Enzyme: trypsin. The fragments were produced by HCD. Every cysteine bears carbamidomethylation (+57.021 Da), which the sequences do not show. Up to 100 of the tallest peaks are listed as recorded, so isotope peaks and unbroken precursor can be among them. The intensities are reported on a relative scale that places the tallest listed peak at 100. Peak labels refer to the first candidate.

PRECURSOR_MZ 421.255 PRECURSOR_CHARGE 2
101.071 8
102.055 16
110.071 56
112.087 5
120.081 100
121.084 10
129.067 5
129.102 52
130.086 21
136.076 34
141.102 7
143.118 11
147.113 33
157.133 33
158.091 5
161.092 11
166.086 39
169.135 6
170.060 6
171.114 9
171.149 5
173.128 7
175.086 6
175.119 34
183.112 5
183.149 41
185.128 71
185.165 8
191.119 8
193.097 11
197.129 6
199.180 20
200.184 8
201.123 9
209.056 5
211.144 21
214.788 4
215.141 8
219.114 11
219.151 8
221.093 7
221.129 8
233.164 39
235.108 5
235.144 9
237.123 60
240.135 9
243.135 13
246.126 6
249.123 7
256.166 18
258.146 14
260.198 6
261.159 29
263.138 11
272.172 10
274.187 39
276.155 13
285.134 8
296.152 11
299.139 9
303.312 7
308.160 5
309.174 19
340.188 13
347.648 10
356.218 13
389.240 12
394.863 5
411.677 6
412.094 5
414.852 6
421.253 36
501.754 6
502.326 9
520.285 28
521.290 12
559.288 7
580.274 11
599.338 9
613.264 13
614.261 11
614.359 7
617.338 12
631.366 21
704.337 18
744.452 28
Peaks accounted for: y1 +K at 147.113 | y2 +E at 276.155 | y3 +L at 389.240 | y4 +I at 502.326 | y5 +E at 631.366 | y6 +L at 744.452 | b2 +PL at 211.144 | b3 +E at 340.188 | y1-H2O at 129.102 | y1-NH3 at 130.086 | y2-H2O at 258.146 | a2 at 183.149 | p(2+) at 421.253 | immonium E at 102.055
Possible peptides: {"PLEILEK": 0.99}
PTMs: none
Formula: C39H68N8O12
Monoisotopic mass: 840.4957 Da
Backbone bonds with an ion: 6 of 6